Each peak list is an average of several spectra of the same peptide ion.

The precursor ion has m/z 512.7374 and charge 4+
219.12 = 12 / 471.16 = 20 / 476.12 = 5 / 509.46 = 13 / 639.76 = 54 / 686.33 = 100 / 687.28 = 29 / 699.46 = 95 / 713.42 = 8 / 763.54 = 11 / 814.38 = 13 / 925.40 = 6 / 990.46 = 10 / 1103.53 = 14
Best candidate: MDEFKPEDELKPDPSDR (prob. 90%)
Modified residues: none
Molecular formula: C87H134N22O33S
Calculated monoisotopic mass: 2046.9204 Da
Explained intensity: 88%
Cleavages seen: 5 of 16
Source protein: Cell division protein DamX (damX, P11557)
Protein positions: 1-17
Stretches of unproven order: D2-F4, P6-L10, P12-R17
Peak annotations: 219.12 [a2], 509.46 [y13³⁺], 639.76 [y16³⁺], 686.33 [y6], 687.28 [y6+i], 699.46 [y12²⁺], 763.54 [y13²⁺], 814.38 [y7], 1103.53 [b9-H2O]

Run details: Sample source (organism): Escherichia coli. Acquired with HCD fragmentation. MS2 resolution: low (0.5 m/z tolerance).